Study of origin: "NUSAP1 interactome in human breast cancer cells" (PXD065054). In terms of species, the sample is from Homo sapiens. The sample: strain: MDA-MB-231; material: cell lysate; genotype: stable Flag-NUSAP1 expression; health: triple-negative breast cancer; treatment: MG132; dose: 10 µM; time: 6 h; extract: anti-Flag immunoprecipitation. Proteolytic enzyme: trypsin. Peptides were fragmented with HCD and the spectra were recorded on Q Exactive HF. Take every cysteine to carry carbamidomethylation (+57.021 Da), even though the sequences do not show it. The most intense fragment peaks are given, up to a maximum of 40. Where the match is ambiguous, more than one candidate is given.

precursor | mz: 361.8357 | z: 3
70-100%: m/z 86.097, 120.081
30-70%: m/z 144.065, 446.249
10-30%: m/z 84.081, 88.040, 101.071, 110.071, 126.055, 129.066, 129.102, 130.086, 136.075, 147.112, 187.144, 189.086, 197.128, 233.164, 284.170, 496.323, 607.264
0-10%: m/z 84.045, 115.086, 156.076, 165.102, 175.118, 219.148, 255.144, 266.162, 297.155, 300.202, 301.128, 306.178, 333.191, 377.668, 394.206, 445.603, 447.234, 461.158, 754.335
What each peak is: 147.112 y1, 284.170 y2, 447.234 y3, 607.264 y4, 754.335 y5, 377.668 y5^2+, 129.102 y1-H2O, 130.086 y1-NH3, 266.162 y2-H2O, 88.040 a1, 189.086 a2, 301.128 internal-YH, 461.158 internal-CYH, 84.081 immonium K-NH3, 86.097 immonium L/I, 110.071 immonium H, 120.081 immonium F, 136.075 immonium Y
Leading candidate: DTLFCYHK [99%]
Modifications: only the fixed ones
Chemical formula: C49H70N12O14S
Calculated mass: 1082.4855 Da
Precursor mass error: -0.2 ppm
Explained intensity: 61%
Cleavages seen: 5 of 7
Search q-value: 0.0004
Residues whose order the peaks leave open: D1-L3